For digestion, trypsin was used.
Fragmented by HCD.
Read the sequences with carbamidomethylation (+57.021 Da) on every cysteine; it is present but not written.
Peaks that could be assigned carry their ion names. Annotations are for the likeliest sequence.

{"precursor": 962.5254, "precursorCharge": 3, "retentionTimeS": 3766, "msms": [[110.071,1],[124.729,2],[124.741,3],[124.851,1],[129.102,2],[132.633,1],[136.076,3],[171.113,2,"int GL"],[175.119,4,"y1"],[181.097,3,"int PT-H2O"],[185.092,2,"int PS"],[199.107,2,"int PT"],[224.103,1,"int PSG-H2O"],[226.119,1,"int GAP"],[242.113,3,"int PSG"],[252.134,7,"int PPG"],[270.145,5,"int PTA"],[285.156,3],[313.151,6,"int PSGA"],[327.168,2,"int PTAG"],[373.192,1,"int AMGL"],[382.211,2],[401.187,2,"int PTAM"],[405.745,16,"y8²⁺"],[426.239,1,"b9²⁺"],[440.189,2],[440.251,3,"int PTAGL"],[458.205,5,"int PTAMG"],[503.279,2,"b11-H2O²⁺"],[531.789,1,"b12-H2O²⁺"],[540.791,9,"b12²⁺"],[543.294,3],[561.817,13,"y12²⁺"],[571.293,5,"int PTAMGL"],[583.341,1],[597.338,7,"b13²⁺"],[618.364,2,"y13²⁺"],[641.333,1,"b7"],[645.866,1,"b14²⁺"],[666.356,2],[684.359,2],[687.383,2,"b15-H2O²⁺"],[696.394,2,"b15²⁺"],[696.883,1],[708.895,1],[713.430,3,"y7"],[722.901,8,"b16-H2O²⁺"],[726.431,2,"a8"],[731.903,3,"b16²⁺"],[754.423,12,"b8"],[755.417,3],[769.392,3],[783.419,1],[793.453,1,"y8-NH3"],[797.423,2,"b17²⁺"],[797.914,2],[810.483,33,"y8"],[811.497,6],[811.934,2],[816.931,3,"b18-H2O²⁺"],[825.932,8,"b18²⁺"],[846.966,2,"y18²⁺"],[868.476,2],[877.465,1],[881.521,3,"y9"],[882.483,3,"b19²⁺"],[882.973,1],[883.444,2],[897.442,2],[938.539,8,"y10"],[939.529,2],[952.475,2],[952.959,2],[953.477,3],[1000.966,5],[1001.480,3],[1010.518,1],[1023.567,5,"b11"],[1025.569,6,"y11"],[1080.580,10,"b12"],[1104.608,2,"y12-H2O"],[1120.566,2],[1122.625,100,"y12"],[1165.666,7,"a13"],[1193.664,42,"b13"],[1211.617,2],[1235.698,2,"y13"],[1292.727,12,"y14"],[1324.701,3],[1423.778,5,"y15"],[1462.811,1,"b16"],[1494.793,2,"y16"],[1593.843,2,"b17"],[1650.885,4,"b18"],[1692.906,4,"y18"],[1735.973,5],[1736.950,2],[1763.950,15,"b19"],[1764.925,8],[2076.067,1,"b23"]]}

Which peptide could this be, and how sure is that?
RPASTAGLPTAGLPTAMGLPSGAPPGVATIR [almost certain]

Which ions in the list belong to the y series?
y1, y7, y8, y9, y10, y11, y12, y13, y14, y15, y16 and y18.

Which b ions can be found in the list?
b7, b8, b9, b11, b12, b13, b14, b15, b16, b17, b18, b19 and b23.